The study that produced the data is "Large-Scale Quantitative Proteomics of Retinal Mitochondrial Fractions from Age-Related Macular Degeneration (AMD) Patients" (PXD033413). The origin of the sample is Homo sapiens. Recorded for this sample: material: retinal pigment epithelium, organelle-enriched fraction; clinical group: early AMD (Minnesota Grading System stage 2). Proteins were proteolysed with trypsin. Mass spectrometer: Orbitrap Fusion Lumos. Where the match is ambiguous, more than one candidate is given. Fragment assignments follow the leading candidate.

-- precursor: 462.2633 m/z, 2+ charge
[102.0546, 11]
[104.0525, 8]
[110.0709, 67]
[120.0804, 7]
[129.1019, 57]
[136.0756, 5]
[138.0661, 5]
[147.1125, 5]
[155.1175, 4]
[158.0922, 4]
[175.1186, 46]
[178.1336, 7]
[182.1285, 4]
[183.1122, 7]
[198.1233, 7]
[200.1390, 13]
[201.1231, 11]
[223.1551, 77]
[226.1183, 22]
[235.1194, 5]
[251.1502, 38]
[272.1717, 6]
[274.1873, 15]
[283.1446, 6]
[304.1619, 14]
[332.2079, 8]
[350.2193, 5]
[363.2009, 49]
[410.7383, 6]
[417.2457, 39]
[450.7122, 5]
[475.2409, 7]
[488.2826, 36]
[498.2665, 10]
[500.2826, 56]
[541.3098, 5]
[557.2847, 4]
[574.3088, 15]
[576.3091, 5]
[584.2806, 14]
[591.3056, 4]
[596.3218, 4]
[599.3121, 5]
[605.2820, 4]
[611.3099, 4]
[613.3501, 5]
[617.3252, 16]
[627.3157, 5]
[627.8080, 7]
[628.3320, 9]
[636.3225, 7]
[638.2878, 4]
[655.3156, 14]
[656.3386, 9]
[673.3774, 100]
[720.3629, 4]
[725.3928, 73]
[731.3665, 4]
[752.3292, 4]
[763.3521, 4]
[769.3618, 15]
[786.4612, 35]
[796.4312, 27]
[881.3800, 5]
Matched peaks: 175.1186 y1+ +R; 475.2409 y3+ +YH; 574.3088 y4+ +V; 673.3774 y5+ +V; 786.4612 y6+ +I; 251.1502 b2+ +HI; 350.2193 b3+ +V; 158.0922 y1-NH3+; 557.2847 y4-NH3+; 332.2079 b3-H2O+; 223.1551 a2+; 110.0709 imm. H; 136.0756 imm. Y
Sequence: HIVVYHR 0.99
Chemical formula: C43H66N14O9
Calculated monoisotopic mass: 922.5137 Da
Explained intensity: 38%
Neutral mass: 922.512 Da
Order not fixed by the main ion series: Y5-H6